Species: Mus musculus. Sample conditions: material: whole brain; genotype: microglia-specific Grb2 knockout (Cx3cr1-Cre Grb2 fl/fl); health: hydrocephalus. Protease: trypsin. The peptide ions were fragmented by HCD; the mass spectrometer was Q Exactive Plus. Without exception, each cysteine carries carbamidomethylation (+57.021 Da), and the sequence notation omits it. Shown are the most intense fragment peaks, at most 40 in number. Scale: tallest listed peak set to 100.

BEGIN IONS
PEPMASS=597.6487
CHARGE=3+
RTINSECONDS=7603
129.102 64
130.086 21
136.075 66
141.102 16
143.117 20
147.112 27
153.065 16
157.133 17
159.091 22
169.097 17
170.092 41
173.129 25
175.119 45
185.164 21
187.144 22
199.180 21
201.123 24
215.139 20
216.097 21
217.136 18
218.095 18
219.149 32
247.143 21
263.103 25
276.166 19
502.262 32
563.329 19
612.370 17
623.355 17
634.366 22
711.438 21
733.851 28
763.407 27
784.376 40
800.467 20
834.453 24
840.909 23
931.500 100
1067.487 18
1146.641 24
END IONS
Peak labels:
- y1, 175.119
- y4, 563.329
- y5, 634.366
- y6, 763.407
- y7, 834.453
- y8, 931.500
- b2, 247.143
- a2, 219.149
Interpretation: FVLAPCATPAEAFIQR (high, 90%)
PTMs: only the fixed ones | Formula: C82H127N21O22S | Precursor error: +3.2 ppm | Matched intensity: 26% | Backbone bonds with an ion: 7 of 15 | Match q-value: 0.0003 | Taxon: Mus musculus | Residues the ladder does not order: F1-V2, L3-T8, F13-Q15